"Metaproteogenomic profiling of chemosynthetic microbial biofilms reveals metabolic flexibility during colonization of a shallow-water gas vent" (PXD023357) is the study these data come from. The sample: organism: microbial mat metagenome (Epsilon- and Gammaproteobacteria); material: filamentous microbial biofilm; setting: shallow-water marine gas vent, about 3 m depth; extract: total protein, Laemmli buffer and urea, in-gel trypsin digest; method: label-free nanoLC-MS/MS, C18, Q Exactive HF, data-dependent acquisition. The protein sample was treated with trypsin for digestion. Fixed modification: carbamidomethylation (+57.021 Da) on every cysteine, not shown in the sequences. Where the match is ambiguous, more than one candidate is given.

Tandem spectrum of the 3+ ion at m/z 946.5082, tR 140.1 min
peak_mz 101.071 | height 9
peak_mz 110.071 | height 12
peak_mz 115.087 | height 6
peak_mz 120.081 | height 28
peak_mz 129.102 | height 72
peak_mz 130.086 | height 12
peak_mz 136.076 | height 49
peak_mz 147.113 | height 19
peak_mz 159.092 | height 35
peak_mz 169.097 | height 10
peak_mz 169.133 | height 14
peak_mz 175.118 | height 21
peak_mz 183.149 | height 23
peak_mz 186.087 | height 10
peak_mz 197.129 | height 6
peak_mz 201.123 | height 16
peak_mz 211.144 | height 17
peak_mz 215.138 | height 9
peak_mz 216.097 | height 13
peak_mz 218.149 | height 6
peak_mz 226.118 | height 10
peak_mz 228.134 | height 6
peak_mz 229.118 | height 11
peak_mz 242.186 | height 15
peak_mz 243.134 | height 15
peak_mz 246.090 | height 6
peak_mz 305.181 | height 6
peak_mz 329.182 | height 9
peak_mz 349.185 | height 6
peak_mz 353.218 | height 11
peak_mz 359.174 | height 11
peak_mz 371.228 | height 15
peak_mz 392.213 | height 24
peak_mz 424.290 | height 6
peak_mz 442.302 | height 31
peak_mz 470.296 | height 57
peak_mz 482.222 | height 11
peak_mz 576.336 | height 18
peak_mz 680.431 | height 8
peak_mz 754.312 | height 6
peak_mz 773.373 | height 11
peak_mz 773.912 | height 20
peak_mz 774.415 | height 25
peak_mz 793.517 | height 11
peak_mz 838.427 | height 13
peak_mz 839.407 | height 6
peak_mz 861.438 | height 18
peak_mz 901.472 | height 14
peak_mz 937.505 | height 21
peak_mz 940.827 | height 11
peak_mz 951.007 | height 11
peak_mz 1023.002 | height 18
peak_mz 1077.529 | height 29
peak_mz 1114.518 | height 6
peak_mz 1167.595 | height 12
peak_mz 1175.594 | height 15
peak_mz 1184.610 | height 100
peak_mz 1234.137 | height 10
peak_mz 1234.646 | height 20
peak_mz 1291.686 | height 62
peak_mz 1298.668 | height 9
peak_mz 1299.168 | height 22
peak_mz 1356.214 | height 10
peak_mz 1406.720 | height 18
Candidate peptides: no confident match
Neutral mass: 2836.503 Da